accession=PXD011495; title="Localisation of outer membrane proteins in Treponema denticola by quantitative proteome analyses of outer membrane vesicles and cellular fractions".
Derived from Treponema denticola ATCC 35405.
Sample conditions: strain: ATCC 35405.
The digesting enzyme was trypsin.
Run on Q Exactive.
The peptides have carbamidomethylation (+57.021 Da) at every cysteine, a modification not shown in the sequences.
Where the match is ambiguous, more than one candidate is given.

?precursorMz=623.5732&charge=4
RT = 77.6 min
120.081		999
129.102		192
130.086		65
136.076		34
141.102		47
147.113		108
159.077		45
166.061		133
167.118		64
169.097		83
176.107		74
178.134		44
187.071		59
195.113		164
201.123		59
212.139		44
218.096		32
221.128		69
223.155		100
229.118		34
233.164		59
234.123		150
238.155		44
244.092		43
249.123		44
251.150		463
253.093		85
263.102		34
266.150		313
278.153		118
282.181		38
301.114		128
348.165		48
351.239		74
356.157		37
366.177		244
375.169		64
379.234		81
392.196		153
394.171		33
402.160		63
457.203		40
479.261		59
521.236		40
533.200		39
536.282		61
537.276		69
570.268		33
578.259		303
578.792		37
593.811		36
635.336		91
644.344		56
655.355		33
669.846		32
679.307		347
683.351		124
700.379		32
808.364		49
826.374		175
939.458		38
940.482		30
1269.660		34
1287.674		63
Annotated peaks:
147.11 → y1
278.15 → y2
392.20 → y3
521.24 → y4
578.26 → y5
679.31 → y6
826.37 → y7
939.46 → y8
251.15 → b2
366.18 → b3
479.26 → b4
536.28 → b5
683.35 → b6
537.28 → b9^2+
593.81 → b10^2+
1287.67 → b11
644.34 → b11^2+
129.10 → y1-H2O
130.09 → y1-NH3
375.17 → y3-NH3
808.36 → y7-H2O
348.17 → b3-H2O
1269.66 → b11-H2O
635.34 → b11-H2O^2+
223.16 → a2
655.36 → a6
141.10 → internal-PA-CO
159.08 → internal-TG
167.12 → internal-PP-CO
169.10 → internal-PA
187.07 → internal-GE
195.11 → internal-PP
201.12 → internal-DL-CO
221.13 → internal-FT-CO
229.12 → internal-DL
244.09 → internal-EN
249.12 → internal-FT
253.09 → internal-HD
263.10 → internal-FD
266.15 → internal-PPA
282.18 → internal-PAL
301.11 → internal-GEN
379.23 → internal-PPAL
402.16 → internal-TGEN
120.08 → imm. F
Proposed peptides:
1. LHDLGFKFDLTPPALFTGENMK	99%
Chemical formula: C116H175N27O32S
Monoisotopic mass: 2490.2617 Da
Mass error: +0.8 ppm
Backbone bonds with an ion: 16 of 21
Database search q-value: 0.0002
Taxon: Treponema denticola
Neutral mass: 2490.264 Da